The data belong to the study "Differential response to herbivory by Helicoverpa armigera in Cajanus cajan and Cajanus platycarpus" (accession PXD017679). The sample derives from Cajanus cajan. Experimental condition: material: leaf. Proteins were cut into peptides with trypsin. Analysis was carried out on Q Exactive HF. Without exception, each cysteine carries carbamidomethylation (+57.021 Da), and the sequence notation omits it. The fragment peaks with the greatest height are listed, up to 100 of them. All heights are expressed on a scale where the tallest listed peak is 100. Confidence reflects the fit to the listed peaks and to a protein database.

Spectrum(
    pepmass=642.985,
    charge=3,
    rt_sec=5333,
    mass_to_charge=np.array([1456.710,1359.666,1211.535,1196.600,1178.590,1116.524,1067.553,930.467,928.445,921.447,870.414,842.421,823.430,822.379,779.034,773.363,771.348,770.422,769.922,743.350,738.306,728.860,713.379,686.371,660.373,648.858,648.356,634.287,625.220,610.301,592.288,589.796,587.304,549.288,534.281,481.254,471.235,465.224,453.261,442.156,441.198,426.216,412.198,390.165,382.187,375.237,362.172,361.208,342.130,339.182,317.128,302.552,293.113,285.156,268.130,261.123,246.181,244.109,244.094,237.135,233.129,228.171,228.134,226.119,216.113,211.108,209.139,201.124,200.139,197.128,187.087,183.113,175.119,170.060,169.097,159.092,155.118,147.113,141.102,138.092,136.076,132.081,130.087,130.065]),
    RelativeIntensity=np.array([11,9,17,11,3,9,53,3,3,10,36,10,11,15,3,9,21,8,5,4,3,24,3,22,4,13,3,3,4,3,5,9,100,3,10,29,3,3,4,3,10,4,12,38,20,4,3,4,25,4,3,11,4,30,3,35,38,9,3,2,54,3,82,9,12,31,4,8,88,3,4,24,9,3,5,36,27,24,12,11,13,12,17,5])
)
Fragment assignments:
y1-NH3: 130.087
Imm-Y: 136.076
y1: 147.113
Imm-W: 159.092
internal-VP: 197.128
a2: 200.139
internal-HV-CO: 209.139
b2-NH3: 211.108
internal-GW-CO: 216.113
b2: 228.134
y2-H2O: 228.171
internal-PY-CO: 233.129
internal-HV: 237.135
internal-GW: 244.109
y2: 246.181
internal-PY: 261.123
b3-NH3: 268.130
b3: 285.156
internal-YE: 293.113
internal-PED: 342.130
y3: 361.208
internal-PFH: 382.187
internal-PYE: 390.165
internal-VPED: 441.198
b4: 471.235
internal-PFHV: 481.254
y9++: 534.281
y5: 587.304
y10-H2O++: 589.796
internal-PYEPF: 634.287
y6: 686.371
y12++: 728.860
internal-PYEPFH: 771.348
y7: 823.430
y9: 1067.553
y10-H2O: 1178.590
y10: 1196.600
y11: 1359.666
y12: 1456.710
Likeliest peptide: NLGWPYEPFHVPEDVK, high
Modified residues: none
Matched intensity: 72%
Bond coverage: 12 of 15
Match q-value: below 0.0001
Order taken from the database: N1-L2, P8-F9, P12-E13
Probably mixed in: NPDDGGSIVQDLQISTMFTHHQK (4+), giving b4 442.156, y4 549.288, y7 928.445, y9 1116.524